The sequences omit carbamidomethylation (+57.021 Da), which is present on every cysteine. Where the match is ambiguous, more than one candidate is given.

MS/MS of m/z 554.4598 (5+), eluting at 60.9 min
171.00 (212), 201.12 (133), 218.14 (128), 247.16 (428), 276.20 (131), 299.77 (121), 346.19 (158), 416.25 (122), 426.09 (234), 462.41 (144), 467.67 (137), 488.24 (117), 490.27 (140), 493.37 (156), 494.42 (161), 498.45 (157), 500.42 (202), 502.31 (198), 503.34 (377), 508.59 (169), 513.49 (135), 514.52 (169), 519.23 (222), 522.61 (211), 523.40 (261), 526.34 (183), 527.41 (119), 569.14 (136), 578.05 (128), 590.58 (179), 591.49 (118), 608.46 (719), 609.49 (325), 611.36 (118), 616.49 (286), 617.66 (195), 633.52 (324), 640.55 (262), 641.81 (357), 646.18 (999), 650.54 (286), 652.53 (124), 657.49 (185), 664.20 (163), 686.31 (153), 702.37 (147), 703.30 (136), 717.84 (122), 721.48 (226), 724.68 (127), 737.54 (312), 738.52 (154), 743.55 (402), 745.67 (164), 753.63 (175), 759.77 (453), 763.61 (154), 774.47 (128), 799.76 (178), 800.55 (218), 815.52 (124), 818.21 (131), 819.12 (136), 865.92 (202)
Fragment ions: 218.14: y2+ | 247.16: y4++ | 346.19: y3+ | 493.37: y4+ | 608.46: y5+ | 609.49: y5+ M+1 | 633.52: b10++ | 640.55: y11++ or b16+++ | 652.53: b6-H2O+ | 737.54: y6+ | 738.52: y6+ M+1 | 745.67: b12++ | 759.77: b19+++
Assignment: AVEEKIEWLESHQDADIEDFKAK + a calcium ion in place of two protons (+37.947 Da) (site open)
Match probability: 0.90

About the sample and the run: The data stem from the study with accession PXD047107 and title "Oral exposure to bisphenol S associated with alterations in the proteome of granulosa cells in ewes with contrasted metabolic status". organism=Ovis aries. Sample details: strain: Ile-de-France; material: granulosa cells from preovulatory follicles; fraction: gel band 1. The sample was digested using trypsin. Instrument = LTQ Orbitrap Velos. Expect fragment mass errors of up to 0.5 m/z.